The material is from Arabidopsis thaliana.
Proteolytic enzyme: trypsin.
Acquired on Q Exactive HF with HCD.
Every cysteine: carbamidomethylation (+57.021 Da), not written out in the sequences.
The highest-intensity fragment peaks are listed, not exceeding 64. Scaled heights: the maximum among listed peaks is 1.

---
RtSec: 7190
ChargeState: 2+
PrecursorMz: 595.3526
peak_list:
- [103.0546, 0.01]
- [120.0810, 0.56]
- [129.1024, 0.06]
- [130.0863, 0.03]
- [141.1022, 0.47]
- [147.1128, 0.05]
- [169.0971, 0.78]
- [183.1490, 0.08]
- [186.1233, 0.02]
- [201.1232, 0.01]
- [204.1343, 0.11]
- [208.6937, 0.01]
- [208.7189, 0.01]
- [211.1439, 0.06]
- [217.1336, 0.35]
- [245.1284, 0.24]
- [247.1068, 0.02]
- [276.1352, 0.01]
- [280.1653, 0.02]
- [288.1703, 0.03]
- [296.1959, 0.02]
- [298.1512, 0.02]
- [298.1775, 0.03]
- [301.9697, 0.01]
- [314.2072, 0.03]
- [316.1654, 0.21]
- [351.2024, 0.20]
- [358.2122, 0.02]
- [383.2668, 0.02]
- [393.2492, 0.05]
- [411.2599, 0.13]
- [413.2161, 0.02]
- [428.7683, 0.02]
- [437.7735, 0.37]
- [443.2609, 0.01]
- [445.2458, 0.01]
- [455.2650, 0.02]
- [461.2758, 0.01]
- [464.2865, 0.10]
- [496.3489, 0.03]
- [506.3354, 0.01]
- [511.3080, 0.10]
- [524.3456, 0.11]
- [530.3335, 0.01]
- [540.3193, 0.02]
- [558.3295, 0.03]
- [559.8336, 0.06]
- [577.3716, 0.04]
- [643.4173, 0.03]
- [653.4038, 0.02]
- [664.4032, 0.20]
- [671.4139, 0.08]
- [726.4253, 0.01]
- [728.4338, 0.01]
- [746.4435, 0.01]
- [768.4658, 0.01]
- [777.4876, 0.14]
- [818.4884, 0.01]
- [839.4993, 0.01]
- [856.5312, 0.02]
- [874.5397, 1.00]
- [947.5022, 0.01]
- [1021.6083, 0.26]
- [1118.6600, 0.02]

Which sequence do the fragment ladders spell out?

In neutral form, the 2+ precursor at m/z 595.3526 has a mass of 1188.691 Da.

With water plus a proton (19.018) as the starting point, the y ladder from the C-terminus reads:
y1 147.1128: +128.0950 = K
y2 204.1343: +57.0215 = G
y3 351.2024: +147.0681 = F
y4 464.2865: +113.0841 = L/I
y5 577.3716: +113.0851 = L/I
y6 664.4032: +87.0316 = S
y7 777.4876: +113.0844 = L/I
y8 874.5397: +97.0521 = P
y9 1021.6083: +147.0686 = F
y10 1118.6600: +97.0517 = P
MH+ minus the last y ion: 71.04 = A

We read the b series from the N-terminus, starting from a proton (1.007):
b2 169.0971: +168.0898 = a gap that could be A + P
b3 316.1654: +147.0683 = F
b4 413.2161: +97.0507 = P
b 726.4253: +313.2092 = an unresolved gap
b 839.4993: +113.0740 = L/I
From the final b ion to the whole peptide (MH+ minus water): 332.19 = an unresolved gap

Calculated mass 1188.691 Da; matched peptide APFPLSLIFGK. The masses do not tell L from I, so that choice is not read from the ladders.

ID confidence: 99%
Annotated peaks: 147.1128 y(1) | 204.1343 y(2) | 351.2024 y(3) | 464.2865 y(4) | 577.3716 y(5) | 664.4032 y(6) | 777.4876 y(7) | 874.5397 y(8) | 437.7735 y(8)++ | 1021.6083 y(9) | 511.3080 y(9)++ | 1118.6600 y(10) | 559.8336 y(10)++ | 169.0971 b(2) | 316.1654 b(3) | 413.2161 b(4) | 726.4253 b(7) | 839.4993 b(8) | 129.1024 y(1)-H2O | 130.0863 y(1)-NH3 | 186.1233 y(2)-H2O | 856.5312 y(8)-H2O | 428.7683 y(8)-H2O++ | 298.1512 b(3)-H2O | 141.1022 a(2) | 288.1703 a(3) | 183.1490 int. PL-CO | 201.1232 int. LS | 211.1439 int. PL | 217.1336 int. PF-CO | 245.1284 int. PF | 280.1653 int. PLS-H2O | 296.1959 int. LSL-H2O | 298.1775 int. PLS | 314.2072 int. LSL | 358.2122 int. FPL | 411.2599 int. PLSL | 445.2458 int. FPLS | 455.2650 int. PFPL | 461.2758 int. SLIF | 524.3456 int. PLSLI | 671.4139 int. PLSLIF | 120.0810 imm. F